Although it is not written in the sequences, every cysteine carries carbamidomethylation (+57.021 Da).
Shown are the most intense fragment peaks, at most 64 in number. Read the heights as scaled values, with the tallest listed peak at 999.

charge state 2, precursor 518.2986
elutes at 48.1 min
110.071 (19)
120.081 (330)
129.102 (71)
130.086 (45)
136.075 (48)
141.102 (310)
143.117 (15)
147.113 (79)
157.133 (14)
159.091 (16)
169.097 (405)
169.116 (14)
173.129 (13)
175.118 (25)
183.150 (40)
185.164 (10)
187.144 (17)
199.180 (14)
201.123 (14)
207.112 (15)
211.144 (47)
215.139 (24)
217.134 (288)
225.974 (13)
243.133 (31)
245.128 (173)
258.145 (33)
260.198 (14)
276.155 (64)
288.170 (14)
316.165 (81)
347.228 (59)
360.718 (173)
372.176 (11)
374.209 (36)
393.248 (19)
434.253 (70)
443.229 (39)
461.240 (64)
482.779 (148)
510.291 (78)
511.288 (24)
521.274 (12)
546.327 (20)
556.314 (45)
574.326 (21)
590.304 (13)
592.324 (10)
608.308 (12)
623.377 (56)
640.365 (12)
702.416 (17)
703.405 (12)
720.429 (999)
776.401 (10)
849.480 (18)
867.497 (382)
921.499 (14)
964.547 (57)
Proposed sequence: APFPLYSIK
Est. probability: 99%
Other possibilities: none
Formula: C52H78N10O12
Bonds covered: 8 of 8
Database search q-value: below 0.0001
Measured neutral mass: 1034.583 Da
Ions assigned: imm(F) = 120.081, y1-H2O = 129.102, y1-NH3 = 130.086, imm(Y) = 136.075, a2 = 141.102, y1 = 147.113, b2 = 169.097, internal-SI-CO = 173.129, internal-PL-CO = 183.150, internal-SI = 201.123, internal-PL = 211.144, internal-PF-CO = 217.134, internal-PF = 245.128, y2 = 260.198, a3 = 288.170, b3 = 316.165, y3 = 347.228, y6 2+ = 360.718, internal-PLY = 374.209, y7 2+ = 434.253, internal-PLYS = 461.240, y8 2+ = 482.779, y4 = 510.291, internal-FPLY = 521.274, internal-PLYSI = 574.326, y5 = 623.377, y6-H2O = 702.416, y6-NH3 = 703.405, y6 = 720.429, b7 = 776.401, y7-H2O = 849.480, y7 = 867.497, y8 = 964.547

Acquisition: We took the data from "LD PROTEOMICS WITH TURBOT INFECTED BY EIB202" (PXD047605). Taxon: Scophthalmus maximus. Sample details: material: liver lipid droplets; time: 48 hours post-injection; treatment: PBS injection (control). Proteolysis was carried out with trypsin. Setup: Q Exactive HF, HCD.